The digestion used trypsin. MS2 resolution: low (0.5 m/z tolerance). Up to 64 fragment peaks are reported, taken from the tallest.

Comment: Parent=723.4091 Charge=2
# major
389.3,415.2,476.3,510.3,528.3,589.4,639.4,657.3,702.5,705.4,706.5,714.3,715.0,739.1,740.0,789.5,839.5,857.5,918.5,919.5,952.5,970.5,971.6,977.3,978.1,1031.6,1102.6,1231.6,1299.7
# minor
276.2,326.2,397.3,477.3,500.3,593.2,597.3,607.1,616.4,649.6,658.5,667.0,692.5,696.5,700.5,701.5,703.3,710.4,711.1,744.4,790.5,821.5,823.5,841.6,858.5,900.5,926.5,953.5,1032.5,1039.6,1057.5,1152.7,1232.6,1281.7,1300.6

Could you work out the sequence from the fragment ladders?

With m/z 723.4091 and charge 2+, the precursor has a neutral mass of 1444.804 Da.

Stepping through the y ions from the C-terminus, beginning from water plus a proton (19.018):
y2 276.2: +257.2 = a mass that would fit A + W, or C(+57.02) + P, or E + K/Q, or R + T
y3 389.3: +113.1 = L/I
y4 476.3: +87.0 = S
y5 589.4: +113.1 = L/I
y6 702.5: +113.1 = L/I
y7 789.5: +87.0 = S
y8 918.5: +129.0 = E
y9 1031.6: +113.1 = L/I
y10 1102.6: +71.0 = A
y11 1231.6: +129.0 = E
From the last y ion to the whole peptide (MH+): 214.2 = a mass that would fit D + V, or L/I + T

b ladder, starting at 1.007 for a proton, read from the N-terminus:
b? 415.2: +414.2 = a gap, left open
b? 528.3: +113.1 = L/I
b? 657.3: +129.0 = E
b? 744.4: +87.1 = S
b? 857.5: +113.1 = L/I
b? 970.5: +113.0 = L/I
b? 1057.5: +87.0 = S
b? 1299.7: +242.2 = a mass that would fit E + L/I, or K/Q + N
MH+ minus water minus the last b ion: 128.1 = K/Q

Across the two ladders, b 1299.7 to the complement of y 276.2: 129.1 = E

Result: {214.2}EALESLLSLE(K/Q), incomplete where a mass is shown. Leu and Ile weigh the same, so both are written L.

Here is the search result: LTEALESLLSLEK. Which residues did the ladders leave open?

The gap of 214.2 is LT, calculated 214.132.
Peptide mass: 1444.802 Da (calculated).

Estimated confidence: near certain
Peak identities: {"y4": 476.3, "y8": 918.5, "precursor-H2O²⁺": 714.3, "y7": 789.5, "b9": 970.5, "y5": 589.4, "y9": 1031.6, "b9-H2O": 952.5, "y11": 1231.6, "y6": 702.5, "b5": 528.3, "y10": 1102.6, "b8": 857.5, "b6": 657.3, "b8-H2O": 839.5, "b5-H2O": 510.3, "b6-H2O": 639.4, "b9 iso1": 971.6, "b12": 1299.7, "y3": 389.3, "y8 iso1": 919.5, "b4": 415.2, "b10": 1057.5, "y7 iso1": 790.5, "y9 iso1": 1032.5, "b10-H2O": 1039.6, "a5": 500.3, "b4-H2O": 397.3, "y11²⁺": 616.4, "b11-H2O": 1152.7, "b12 iso1": 1300.6, "y8-H2O": 900.5, "y4 iso1": 477.3, "b3-H2O": 326.2, "y6 iso1": 703.3, "y12²⁺": 667.0, "y2": 276.2, "b7": 744.4, "b12-H2O": 1281.7, "b8 iso1": 858.5, "b6 iso1": 658.5, "y11 iso1": 1232.6}